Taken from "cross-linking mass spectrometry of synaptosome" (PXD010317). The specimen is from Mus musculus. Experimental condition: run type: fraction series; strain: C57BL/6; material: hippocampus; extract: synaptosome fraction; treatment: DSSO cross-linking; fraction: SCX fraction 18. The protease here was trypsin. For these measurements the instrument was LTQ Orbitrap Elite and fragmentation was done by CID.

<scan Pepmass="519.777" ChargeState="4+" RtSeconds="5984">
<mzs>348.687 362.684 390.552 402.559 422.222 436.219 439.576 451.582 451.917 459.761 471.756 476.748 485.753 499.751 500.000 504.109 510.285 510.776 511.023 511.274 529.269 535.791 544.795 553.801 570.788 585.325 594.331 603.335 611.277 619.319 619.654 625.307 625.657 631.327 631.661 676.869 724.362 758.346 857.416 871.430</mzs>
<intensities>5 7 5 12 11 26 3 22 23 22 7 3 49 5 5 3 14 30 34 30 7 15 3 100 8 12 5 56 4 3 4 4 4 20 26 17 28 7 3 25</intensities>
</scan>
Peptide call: AISHTDVFVSTPVLDRYR (0.90)
PTMs: none
Monoisotopic mass: 2075.0800 Da
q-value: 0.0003
Matched peaks: b7^2 at 362.684, y10^3 at 402.559, b8^2 at 436.219, y11^3 at 451.582, y11^3+i at 451.917, y7^2 at 459.761, b9-H2O^2 at 476.748, b9^2 at 485.753, y8^2 at 510.285, b10^2 at 529.269, y9-H2O^2 at 544.795, y9^2 at 553.801, b11-H2O^2 at 570.788, y10-H2O^2 at 594.331, y10^2 at 603.335, b12-H2O^2 at 619.319, y16^3 at 631.327, y16^3+i at 631.661, y11^2 at 676.869, b7 at 724.362, b8 at 871.430